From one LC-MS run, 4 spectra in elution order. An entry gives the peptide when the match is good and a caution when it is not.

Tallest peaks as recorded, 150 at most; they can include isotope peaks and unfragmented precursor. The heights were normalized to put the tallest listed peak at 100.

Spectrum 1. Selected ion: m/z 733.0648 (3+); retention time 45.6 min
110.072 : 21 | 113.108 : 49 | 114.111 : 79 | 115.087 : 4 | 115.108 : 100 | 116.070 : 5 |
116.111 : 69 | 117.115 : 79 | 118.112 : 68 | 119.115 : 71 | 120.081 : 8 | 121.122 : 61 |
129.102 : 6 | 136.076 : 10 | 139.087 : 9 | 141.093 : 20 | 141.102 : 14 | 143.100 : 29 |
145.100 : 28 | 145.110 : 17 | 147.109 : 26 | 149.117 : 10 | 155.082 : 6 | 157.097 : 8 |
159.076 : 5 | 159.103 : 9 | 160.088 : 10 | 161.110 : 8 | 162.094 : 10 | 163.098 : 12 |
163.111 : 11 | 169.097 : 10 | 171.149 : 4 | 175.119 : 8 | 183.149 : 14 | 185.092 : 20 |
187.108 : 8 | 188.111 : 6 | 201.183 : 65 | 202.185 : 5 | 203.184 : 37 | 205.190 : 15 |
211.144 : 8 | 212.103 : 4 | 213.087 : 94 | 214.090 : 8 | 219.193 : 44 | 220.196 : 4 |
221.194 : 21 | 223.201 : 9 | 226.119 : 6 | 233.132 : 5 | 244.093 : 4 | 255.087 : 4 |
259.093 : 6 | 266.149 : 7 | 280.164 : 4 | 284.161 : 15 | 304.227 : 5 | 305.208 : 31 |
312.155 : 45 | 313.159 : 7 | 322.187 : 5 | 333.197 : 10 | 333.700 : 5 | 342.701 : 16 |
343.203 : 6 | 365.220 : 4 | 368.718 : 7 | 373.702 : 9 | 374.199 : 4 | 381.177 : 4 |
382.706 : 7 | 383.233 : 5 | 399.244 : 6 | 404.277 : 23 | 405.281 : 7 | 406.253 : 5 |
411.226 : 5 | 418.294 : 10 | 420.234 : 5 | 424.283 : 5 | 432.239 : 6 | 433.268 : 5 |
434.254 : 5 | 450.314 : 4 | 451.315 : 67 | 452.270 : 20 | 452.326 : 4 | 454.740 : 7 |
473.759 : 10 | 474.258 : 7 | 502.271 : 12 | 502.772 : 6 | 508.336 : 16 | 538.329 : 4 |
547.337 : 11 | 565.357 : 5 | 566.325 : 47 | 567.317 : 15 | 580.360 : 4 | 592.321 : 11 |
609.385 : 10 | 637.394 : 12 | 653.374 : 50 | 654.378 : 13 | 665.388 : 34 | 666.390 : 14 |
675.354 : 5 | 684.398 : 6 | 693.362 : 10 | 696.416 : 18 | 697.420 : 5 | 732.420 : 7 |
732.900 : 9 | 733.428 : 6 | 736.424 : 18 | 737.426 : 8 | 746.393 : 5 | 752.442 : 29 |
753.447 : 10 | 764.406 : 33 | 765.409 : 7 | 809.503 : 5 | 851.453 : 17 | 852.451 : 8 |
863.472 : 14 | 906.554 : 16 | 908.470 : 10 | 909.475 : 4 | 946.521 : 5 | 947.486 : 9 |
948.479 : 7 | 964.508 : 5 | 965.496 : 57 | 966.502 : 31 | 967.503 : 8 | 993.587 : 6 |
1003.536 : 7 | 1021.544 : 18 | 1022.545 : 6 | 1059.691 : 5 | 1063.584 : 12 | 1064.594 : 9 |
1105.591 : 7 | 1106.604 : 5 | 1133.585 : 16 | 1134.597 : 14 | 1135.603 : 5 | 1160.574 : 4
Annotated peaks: y1 (451.315); y3 (653.374); y4 (752.442); y7 (1063.584); b2 (566.325); b3 (665.388); b4 (736.424); b5 (851.453); b6 (908.470); b7 (965.496); b9 (1133.585); b7-H2O (947.486); a1 (424.283); a2 (538.329); a3 (637.394); a9 (1105.591); int(GGP) (212.103); int(GPA) (226.119); int(AN[Deamidated]G) (244.093); int(PAP) (266.149); int(PDV) (312.155); int(PAPD) (381.177); tag ion (305.208); reporter (113.108); reporter (114.111); reporter (115.108); reporter (116.111); reporter (117.115); reporter (118.112); reporter (119.115); reporter (121.122); int(PDV) 13C (313.159); y3 13C (654.378); b3 13C (666.390); b4 13C (737.426); y4 13C (753.447); b5 13C (852.451); b6 13C (909.475); b7 13C (966.502); b7 13C2 (967.503); y7 13C (1064.594); a9 13C (1106.604); b9 13C (1134.597); b9 13C2 (1135.603)
Possible sequences:
1. [iTRAQ8plex]-FNVAN[Deamidated]GGPAPDVVSDK[iTRAQ8plex] via the M+1 peak, probable
Backbone bonds with an ion: 10 of 15
Order taken from the database: F1-N2, P8-A9, P10-V12, S14-D15

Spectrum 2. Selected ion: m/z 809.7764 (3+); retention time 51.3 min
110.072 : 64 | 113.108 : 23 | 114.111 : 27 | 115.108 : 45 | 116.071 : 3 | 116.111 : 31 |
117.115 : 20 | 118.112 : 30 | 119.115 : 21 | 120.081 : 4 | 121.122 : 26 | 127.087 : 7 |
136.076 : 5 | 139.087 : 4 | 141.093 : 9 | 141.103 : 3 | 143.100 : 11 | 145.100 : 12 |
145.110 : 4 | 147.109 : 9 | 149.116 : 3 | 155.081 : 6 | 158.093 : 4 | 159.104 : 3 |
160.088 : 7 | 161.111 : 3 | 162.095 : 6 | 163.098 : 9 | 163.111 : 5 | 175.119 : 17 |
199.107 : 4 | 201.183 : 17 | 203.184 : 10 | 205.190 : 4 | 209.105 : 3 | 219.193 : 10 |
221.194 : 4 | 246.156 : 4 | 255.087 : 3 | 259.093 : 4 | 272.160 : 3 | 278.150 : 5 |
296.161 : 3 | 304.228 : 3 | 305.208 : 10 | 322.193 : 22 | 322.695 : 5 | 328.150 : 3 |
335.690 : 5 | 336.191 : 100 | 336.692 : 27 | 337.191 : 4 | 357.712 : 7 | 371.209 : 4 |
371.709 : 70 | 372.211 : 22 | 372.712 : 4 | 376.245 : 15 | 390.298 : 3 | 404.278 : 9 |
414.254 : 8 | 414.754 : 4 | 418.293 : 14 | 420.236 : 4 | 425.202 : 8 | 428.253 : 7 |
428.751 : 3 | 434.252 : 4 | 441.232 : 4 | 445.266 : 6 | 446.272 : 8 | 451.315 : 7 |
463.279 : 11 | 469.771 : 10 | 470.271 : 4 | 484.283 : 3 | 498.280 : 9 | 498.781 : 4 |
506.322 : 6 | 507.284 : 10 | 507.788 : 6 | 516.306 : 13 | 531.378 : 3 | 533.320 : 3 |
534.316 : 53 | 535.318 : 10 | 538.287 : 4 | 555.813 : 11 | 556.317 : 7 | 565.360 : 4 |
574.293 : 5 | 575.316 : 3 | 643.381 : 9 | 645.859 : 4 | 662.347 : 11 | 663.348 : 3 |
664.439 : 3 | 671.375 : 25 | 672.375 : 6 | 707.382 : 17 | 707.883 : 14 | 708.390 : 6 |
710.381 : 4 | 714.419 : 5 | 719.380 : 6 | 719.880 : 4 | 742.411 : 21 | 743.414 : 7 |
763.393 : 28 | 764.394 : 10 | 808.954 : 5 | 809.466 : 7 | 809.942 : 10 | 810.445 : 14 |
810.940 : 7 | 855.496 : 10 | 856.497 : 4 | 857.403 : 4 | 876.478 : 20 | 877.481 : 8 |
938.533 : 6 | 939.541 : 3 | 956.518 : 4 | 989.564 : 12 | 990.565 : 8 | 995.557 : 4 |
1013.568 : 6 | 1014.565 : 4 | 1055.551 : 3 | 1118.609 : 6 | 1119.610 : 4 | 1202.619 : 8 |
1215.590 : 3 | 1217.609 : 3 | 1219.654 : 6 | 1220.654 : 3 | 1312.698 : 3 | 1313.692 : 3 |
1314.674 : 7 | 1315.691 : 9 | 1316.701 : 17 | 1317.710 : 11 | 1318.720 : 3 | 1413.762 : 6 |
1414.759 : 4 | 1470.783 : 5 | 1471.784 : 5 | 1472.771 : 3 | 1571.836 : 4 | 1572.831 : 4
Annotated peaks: y1 (175.119); y2 (246.156); y4 (446.272); y5 (575.316); y6 (662.347); y7 (763.393); y8 (876.478); y9 (989.564); y10 (1118.609); y11 (1219.654); y12 (1316.701); y13 (1413.762); y13^2 (707.382); y14 (1470.783); y15 (1571.836); b1 (376.245); b2 (463.279); b3 (534.316); b4 (671.375); b4^2 (336.191); b5 (742.411); b5^2 (371.709); b6 (855.496); b6^2 (428.253); b8 (1013.568); b8^2 (507.284); b9^2 (555.813); b12^2 (719.380); y1-NH3 (158.093); y11-NH3 (1202.619); b2-H2O (445.266); b3-H2O (516.306); b7-H2O (938.533); b7-H2O^2 (469.771); b8-H2O (995.557); b8-H2O^2 (498.280); b11-H2O^2 (645.859); b12-H2O^2 (710.381); a3 (506.322); a4 (643.381); a5 (714.419); int(GP-CO) (127.087); int(GP) (155.081); int(PT) (199.107); int(AH) (209.105); int(ITG) (272.160); int(PPT-H2O) (278.150); int(PPT) (296.161); int(PTE) (328.150); int(PPTE) (425.202); int(PTEL) (441.232); int(PPTEL) (538.287); immonium H (110.072); reporter (113.108); reporter (114.111); reporter (115.108); reporter (116.111); reporter (117.115); reporter (118.112); reporter (119.115); reporter (121.122); b4^2 13C (336.692); b4^2 13C2 (337.191); b5^2 13C (372.211); b5^2 13C2 (372.712); b6^2 13C (428.751); b7-H2O^2 13C (470.271); b8-H2O^2 13C (498.781); b8^2 13C (507.788); b3 13C (535.318); b9^2 13C (556.317); y6 13C (663.348); b4 13C (672.375); y13^2 13C (707.883); y13^2 13C2 (708.390); b12^2 13C (719.880); b5 13C (743.414); y7 13C (764.394); b6 13C (856.497); y8 13C (877.481); b7-H2O 13C (939.541); y9 13C (990.565); b8 13C (1014.565); y10 13C (1119.610); y11 13C (1220.654); y12 13C (1317.710); y12 13C2 (1318.720); y13 13C (1414.759); y14 13C (1471.784); y15 13C (1572.831)
Possible sequences:
1. [iTRAQ8plex]-ASAHAITGPPTELITSEVTAR via the M+1 peak, secure
Backbone bonds with an ion: 19 of 20
Order taken from the database: V18-T19

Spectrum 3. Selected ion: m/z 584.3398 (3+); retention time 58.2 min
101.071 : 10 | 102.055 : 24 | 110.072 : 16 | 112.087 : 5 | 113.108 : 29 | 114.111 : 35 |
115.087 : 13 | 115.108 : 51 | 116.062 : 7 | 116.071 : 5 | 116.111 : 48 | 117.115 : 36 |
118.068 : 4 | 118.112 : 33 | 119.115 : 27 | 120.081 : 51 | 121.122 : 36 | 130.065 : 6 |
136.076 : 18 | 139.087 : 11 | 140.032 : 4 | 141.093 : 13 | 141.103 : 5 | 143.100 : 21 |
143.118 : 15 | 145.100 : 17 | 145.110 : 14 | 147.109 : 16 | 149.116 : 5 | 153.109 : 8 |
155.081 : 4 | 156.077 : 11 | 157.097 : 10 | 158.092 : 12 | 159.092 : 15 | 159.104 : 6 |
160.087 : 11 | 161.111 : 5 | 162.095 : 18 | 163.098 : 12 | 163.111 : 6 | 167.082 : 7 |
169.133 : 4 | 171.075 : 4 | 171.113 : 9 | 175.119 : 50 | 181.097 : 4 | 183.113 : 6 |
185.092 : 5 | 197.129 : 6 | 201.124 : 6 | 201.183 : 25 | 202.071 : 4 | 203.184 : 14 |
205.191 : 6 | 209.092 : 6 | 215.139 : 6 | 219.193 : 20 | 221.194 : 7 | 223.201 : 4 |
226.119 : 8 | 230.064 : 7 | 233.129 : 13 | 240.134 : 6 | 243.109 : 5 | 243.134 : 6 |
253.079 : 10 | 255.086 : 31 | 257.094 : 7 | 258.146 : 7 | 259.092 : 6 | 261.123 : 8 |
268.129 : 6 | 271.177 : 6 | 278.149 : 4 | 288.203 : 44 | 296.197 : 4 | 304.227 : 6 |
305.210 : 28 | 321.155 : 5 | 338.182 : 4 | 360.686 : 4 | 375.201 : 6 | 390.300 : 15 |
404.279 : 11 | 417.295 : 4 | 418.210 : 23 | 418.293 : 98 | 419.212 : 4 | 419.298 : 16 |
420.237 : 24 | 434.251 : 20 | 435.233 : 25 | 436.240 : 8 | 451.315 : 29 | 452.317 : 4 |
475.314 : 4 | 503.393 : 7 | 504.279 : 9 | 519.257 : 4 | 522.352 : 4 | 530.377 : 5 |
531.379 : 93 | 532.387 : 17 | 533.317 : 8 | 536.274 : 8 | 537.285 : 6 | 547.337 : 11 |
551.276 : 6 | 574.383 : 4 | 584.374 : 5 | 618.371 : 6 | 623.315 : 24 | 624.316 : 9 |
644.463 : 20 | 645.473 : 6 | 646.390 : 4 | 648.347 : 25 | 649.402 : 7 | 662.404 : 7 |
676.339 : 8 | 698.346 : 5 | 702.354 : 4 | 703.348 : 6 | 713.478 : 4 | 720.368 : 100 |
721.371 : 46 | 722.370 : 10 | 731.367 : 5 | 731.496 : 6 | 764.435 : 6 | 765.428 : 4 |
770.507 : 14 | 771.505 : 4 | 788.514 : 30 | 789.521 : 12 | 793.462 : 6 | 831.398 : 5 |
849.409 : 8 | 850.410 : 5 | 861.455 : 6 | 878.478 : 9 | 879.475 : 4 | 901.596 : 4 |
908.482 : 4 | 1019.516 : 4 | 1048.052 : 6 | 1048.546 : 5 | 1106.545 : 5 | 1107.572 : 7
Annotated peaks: y1 (175.119); y2 (338.182); y3 (435.233); y5 (623.315); y6 (720.368); y6^2 (360.686); y7 (849.409); y9 (1019.516); y10 (1106.545); b1 (418.293); b2 (531.379); b3 (644.463); b4 (731.496); b5 (788.514); b6 (901.596); y1-NH3 (158.092); y2-NH3 (321.155); y3-NH3 (418.210); y4-NH3 (519.257); y6-H2O (702.354); y6-NH3 (703.348); y7-H2O (831.398); b4-H2O (713.478); b5-H2O (770.507); a1 (390.300); int(GL-CO) (143.118); int(PS-CO) (157.097); int(PS-H2O) (167.082); int(GL) (171.113); int(IS-H2O) (183.113); int(PS) (185.092); int(IS) (201.124); int(LE-CO) (215.139); int(PY-CO) (233.129); int(ISG-H2O) (240.134); int(LE) (243.134); int(ISG) (258.146); int(PY) (261.123); immonium E (102.055); immonium R-NH3 (112.087); immonium Y (136.076); tag ion (305.210); reporter (113.108); reporter (114.111); reporter (115.108); reporter (116.111); reporter (117.115); reporter (118.112); reporter (119.115); reporter (121.122); y3-NH3 13C (419.212); b1 13C (419.298); y3 13C (436.240); b2 13C (532.387); y5 13C (624.316); y6 13C (721.371); y6 13C2 (722.370); b5-H2O 13C (771.505); b5 13C (789.521); y7 13C (850.410)
Possible sequences:
1. [iTRAQ8plex]-ILISGLEPSTPYR via the M+1 peak, secure
Backbone bonds with an ion: 11 of 12
Order taken from the database: S9-T10

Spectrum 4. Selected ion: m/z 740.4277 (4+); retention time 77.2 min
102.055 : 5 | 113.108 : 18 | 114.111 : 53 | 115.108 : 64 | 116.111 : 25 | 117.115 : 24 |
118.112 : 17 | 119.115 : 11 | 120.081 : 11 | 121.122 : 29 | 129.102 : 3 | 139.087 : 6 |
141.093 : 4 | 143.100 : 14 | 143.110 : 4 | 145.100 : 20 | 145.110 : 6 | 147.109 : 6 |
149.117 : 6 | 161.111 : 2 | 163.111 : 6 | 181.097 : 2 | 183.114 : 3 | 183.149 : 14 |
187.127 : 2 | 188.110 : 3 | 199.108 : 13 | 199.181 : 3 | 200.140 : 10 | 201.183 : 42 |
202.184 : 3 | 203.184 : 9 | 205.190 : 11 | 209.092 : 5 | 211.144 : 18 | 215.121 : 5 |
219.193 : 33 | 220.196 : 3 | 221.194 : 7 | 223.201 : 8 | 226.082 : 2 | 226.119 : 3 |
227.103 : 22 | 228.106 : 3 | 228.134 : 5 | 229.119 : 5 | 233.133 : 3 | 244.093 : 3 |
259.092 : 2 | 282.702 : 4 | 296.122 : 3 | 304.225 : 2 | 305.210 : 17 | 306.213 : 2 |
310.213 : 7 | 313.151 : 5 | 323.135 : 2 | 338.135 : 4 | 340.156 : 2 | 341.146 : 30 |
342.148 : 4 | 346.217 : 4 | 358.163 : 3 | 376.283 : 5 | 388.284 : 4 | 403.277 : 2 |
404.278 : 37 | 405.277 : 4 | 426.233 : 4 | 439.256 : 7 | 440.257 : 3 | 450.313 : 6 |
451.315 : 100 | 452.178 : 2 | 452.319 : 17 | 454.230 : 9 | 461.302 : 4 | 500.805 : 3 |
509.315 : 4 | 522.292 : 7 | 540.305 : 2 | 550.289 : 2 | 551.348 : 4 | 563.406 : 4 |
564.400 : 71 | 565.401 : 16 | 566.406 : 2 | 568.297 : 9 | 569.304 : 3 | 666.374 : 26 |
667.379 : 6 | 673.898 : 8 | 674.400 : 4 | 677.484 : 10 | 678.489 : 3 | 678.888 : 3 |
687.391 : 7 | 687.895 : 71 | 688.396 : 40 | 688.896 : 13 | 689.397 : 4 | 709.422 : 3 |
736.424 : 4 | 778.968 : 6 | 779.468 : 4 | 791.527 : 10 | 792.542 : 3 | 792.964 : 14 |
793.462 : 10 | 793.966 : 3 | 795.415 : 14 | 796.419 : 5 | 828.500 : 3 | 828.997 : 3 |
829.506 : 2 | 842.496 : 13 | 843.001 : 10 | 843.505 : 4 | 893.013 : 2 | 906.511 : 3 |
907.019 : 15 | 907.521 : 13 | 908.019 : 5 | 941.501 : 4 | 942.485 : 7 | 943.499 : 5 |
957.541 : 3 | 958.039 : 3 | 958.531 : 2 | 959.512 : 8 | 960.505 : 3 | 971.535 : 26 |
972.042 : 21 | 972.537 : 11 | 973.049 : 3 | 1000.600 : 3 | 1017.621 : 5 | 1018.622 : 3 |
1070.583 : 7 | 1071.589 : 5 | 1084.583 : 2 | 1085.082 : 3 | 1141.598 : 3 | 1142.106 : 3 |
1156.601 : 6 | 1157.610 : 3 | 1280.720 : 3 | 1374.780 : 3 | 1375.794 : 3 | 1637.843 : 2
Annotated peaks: y1 (451.315); y2 (564.400); y2^2 (282.702); y3 (677.484); y4 (791.527); y6 (1017.621); y6^2 (509.315); b1 (404.278); b2 (551.348); b3 (666.374); b4 (795.415); b5 (942.485); b6 (1374.780); b6^2 (687.895); b7^2 (736.424); b8^2 (792.964); b9^2 (842.496); b10^2 (907.019); b11^2 (971.535); b13^2 (1084.583); b14^2 (1141.598); y6-NH3 (1000.600); y6-NH3^2 (500.805); b6-H2O^2 (678.888); a1 (376.283); int(PL-CO) (183.149); int(EP-CO) (199.108); int(NL-CO) (200.140); int(EP-H2O) (209.092); int(PL) (211.144); int(EP) (227.103); int(NL) (228.134); int(VE) (229.119); int(Q[Deamidated]N) (244.093); int(EE) (259.092); int(PLV) (310.213); int(PQ[Deamidated]N) (341.146); int(PLVE) (439.256); int(PQ[Deamidated]NL) (454.230); int(PLVEE) (568.297); immonium E (102.055); tag ion (305.210); reporter (113.108); reporter (114.111); reporter (115.108); reporter (116.111); reporter (117.115); reporter (118.112); reporter (119.115); reporter (121.122); int(EP) 13C (228.106); tag ion 13C (306.213); int(PQ[Deamidated]N) 13C (342.148); int(PLVE) 13C (440.257); y1 13C (452.319); y2 13C (565.401); y2 13C2 (566.406); int(PLVEE) 13C (569.304); b3 13C (667.379); y3 13C (678.489); b6^2 13C (688.396); b6^2 13C2 (688.896); b6^2 13C3 (689.397); b8^2 13C (793.462); b8^2 13C2 (793.966); b4 13C (796.419); b9^2 13C (843.001); b9^2 13C2 (843.505); b10^2 13C (907.521); b10^2 13C2 (908.019); b11^2 13C (972.042); b11^2 13C2 (972.537); y6 13C (1018.622); b13^2 13C (1085.082); b14^2 13C (1142.106); b6 13C (1375.794)
Possible sequences:
1. [iTRAQ8plex]-VFDEFK[iTRAQ8plex]PLVEEPQ[Deamidated]NLIK[iTRAQ8plex], favoured
2. [iTRAQ8plex]-VFDEFK[iTRAQ8plex]PLVEEPQNLIK[iTRAQ8plex] via the M+1 peak, outside chance

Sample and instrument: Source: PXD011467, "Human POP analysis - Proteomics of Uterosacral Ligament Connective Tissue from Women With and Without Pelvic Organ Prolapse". The sample was prepared from Homo sapiens. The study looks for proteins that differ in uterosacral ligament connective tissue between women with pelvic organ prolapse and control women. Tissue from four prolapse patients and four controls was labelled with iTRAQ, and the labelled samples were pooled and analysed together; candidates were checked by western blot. The sample: material: uterosacral ligament connective tissue. Proteins were digested with trypsin. Analysis was carried out on Q Exactive.